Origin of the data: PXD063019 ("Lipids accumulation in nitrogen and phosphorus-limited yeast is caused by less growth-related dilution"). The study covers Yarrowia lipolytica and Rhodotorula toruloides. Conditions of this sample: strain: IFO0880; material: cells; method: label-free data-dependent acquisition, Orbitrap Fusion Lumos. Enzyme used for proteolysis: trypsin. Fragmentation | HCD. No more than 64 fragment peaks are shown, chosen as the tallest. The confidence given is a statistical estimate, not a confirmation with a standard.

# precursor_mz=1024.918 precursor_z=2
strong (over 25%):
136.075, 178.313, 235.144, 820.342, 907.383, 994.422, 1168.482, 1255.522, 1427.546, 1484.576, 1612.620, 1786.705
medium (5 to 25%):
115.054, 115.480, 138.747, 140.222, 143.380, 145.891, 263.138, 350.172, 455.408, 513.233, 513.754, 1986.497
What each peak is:
ion	m/z
y4	513.233
y7	820.342
y8	907.383
y9	994.422
y11	1168.482
y12	1255.522
y14	1427.546
y15	1484.576
y17	1612.620
y19	1786.705
b2	263.138
b3	350.172
a2	235.144
immonium Y	136.075
Peptide call: VYSSGAGGDSSSSSSGYHDEL
Confidence: 99%
Modified residues: none; Monoisotopic mass: 2047.8243 Da; Backbone bonds with an ion: 11 of 20; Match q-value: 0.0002; Measured neutral mass: 2047.821 Da; Stretches of unproven order: V1-Y2, G5-A6, G8-D9, S15-Y17, H18-L21